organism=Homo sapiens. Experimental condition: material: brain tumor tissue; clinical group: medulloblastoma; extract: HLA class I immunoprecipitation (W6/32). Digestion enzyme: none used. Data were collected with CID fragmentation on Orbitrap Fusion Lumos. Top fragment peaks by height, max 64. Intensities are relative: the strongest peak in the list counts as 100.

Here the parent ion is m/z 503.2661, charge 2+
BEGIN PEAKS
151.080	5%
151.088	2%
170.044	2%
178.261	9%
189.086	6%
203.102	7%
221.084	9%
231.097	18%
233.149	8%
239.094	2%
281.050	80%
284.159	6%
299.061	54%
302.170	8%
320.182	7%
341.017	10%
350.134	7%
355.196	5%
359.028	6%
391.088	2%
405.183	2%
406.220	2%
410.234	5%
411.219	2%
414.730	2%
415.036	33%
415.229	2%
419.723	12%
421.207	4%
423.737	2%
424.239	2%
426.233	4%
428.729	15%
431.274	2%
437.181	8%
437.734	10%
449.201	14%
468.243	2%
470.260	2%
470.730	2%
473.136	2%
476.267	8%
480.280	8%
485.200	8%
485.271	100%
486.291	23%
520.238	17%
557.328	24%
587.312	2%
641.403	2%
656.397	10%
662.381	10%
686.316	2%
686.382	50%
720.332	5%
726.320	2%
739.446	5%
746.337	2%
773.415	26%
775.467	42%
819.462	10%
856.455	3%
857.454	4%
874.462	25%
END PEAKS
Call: GEYVAPEKI
P(correct): 90%
Mods: none | Theoretical neutral mass: 1004.5179 Da | Precursor error: -0.2 ppm | Backbone bonds with an ion: 5 of 8 | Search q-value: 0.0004
Fragment annotation:
y4 486.29
y5 557.33
y6 656.40
y7 819.46
y7++ 410.23
b3 350.13
b4 449.20
b5 520.24
b7 746.34
a4 421.21